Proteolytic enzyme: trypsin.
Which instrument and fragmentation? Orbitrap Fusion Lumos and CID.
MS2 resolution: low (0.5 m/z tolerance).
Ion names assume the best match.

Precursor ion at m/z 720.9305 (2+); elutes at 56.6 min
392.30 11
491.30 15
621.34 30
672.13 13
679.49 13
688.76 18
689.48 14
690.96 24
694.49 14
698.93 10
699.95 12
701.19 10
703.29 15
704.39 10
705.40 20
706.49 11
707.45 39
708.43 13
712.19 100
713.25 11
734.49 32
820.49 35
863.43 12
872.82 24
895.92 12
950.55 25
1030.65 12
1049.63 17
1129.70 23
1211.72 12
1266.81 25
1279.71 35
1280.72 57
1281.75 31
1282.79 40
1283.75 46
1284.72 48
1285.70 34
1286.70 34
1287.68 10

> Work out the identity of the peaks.
- 621.34: y5
- 734.49: y6 +L
- 863.43: y7 +E
- 950.55: y8 +S
- 1049.63: y9 +V
- 392.30: b1 +[TMTpro]-S
- 491.30: b2 +V
- 707.45: b4 +SE
- 820.49: b5 +L
- 1030.65: b7 +PI
- 1129.70: b8 +V
- 1266.81: b9 +H
- 689.48: b4-18
- 679.49: a4
- 712.19: precursor-18^2
- 708.43: b4 isotope

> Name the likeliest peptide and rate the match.
[TMTpro]-SVSELPIVHR (confident, 99%)